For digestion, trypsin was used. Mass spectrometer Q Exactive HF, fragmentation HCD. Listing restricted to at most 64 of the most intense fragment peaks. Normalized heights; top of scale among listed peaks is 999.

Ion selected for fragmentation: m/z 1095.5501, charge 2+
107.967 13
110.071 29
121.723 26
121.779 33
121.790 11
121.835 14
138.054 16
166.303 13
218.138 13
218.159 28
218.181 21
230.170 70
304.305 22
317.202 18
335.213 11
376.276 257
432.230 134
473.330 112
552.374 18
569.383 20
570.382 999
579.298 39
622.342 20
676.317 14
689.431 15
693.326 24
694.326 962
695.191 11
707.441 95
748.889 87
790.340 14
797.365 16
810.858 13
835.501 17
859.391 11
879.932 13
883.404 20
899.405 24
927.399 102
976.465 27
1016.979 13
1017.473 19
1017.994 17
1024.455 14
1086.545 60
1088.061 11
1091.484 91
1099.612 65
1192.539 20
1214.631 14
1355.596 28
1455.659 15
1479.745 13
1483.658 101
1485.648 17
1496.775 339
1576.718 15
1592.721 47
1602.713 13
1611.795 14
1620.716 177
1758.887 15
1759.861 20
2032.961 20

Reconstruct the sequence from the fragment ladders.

The precursor m/z of 1095.5501 at charge 2+ translates to a neutral mass of 2189.086 Da.

Take water plus a proton (19.018) as the start and read the y series from the C-terminus:
y1 376.276: +357.258 = K(+229.16)
y2 473.330: +97.054 = P
y3 570.382: +97.052 = P
y4 707.441: +137.059 = H
y5 835.501: +128.060 = Q
y7 1099.612: +264.111 = a gap that could be T + Y
y8 1214.631: +115.019 = D
y(n) 1496.775: +282.144 = a gap that this step does not resolve
y(n) 1611.795: +115.020 = D
Intact peptide (MH+) less the final y ion: 578.30 = a gap that could be W + Y, after taking off the terminal +229.16

b ions: N-terminus first, starting mass one proton (1.007):
b1 317.202: +316.195 = S with the terminal +229.16
b2 432.230: +115.028 = D
b3 579.298: +147.068 = F
b4 694.326: +115.028 = D
b(n) 976.465: +282.139 = a gap that this step does not resolve
b(n) 1091.484: +115.019 = D
b(n) 1192.539: +101.055 = T
b(n) 1355.596: +163.057 = Y
b(n) 1483.658: +128.062 = Q
b(n) 1620.716: +137.058 = H
Gap from the last b ion to MH+ - H2O: 551.37 = a gap that this step does not resolve

These singly charged ions give only part of the sequence: [TMT6plex]-SDFD<gap 282.139>DTYQHPPK[TMT6plex].

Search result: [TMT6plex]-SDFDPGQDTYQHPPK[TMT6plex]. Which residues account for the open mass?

The gap of 282.139 is PGQ, calculated 282.133.
Its calculated mass is 2189.079 Da, and the precursor gives 2189.086.

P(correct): 0.99
What each peak is: [(110.07, "imm(H)"), (230.17, "whole tag"), (317.20, "b1"), (376.28, "y1"), (432.23, "b2"), (473.33, "y2"), (552.37, "y3-H2O"), (570.38, "y3"), (579.30, "b3"), (676.32, "b4-H2O"), (689.43, "y4-H2O"), (694.33, "b4"), (707.44, "y4"), (748.89, "y11++"), (810.86, "b12++"), (835.50, "y5"), (859.39, "b13++"), (879.93, "y13++"), (899.41, "b14-NH3++"), (976.47, "b7"), (1086.55, "precursor-H2O++"), (1091.48, "b8"), (1099.61, "y7"), (1192.54, "b9"), (1214.63, "y8"), (1355.60, "b10"), (1455.66, "a11"), (1479.75, "y11-NH3"), (1483.66, "b11"), (1496.78, "y11"), (1592.72, "a12"), (1602.71, "b12-H2O"), (1611.80, "y12"), (1620.72, "b12")]